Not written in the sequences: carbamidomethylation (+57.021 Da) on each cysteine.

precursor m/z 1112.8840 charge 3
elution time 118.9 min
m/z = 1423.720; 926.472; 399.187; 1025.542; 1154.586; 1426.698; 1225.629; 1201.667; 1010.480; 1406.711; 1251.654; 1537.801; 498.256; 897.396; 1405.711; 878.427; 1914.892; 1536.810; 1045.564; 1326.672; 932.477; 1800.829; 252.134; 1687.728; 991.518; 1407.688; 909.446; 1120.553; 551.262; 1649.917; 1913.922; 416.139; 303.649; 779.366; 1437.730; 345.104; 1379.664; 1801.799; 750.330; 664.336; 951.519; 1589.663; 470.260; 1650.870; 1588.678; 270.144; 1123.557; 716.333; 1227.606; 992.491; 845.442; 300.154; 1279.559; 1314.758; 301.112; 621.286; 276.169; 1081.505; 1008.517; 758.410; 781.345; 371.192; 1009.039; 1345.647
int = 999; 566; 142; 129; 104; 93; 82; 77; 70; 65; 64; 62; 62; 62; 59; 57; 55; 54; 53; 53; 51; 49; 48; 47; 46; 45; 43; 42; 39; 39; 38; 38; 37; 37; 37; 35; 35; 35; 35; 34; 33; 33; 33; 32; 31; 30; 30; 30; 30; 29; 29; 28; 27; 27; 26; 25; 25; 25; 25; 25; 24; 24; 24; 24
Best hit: FKEDTFELADNDYVLIPTAEVPLTNYYR
Confidence: 0.99
Chemical formula: C154H226N34O49; Theoretical neutral mass: 3335.6238 Da; Precursor error: +1.9 ppm; Taxon: Streptococcus mutans; Precursor neutral mass: 3335.630 Da; Order not fixed by the main ion series: F1-K2, E3-T5, F6-E7, D10-Y13, P22-L23, T24-R28
Fragment ions: internal-PTA-H2O (252.134); internal-PTA (270.144); b2 (276.169); internal-LAD (300.154); internal-ADN (301.112); internal-DND (345.104); internal-PTAE (399.187); internal-ADND (416.139); internal-PTAEV (498.256); b5 (621.286); y5 (716.333); b7 (897.396); y7-NH3 (909.446); y7 (926.472); y8-NH3 (1008.517); b8 (1010.480); y8 (1025.542); b9 (1081.505); y9 (1154.586); y10 (1225.629); y11 (1326.672); y12-H2O (1405.711); y12-NH3 (1406.711); y12 (1423.720); y13 (1536.810); y13 M+1 (1537.801); b13 (1588.678); b14 (1687.728); b15 (1800.829); b16 (1913.922)

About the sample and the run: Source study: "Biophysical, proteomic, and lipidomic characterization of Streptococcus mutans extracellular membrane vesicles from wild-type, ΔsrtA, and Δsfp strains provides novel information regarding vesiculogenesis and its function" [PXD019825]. Origin (species): Streptococcus mutans serotype C. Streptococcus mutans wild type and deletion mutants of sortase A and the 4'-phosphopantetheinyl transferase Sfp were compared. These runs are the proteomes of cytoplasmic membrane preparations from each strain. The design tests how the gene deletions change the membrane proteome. Conditions of this sample: material: cytoplasmic membrane; medium: Terleckyj defined medium; genotype: srtA deletion. The sample was digested using trypsin. The experiment used Q Exactive HF as its mass spectrometer.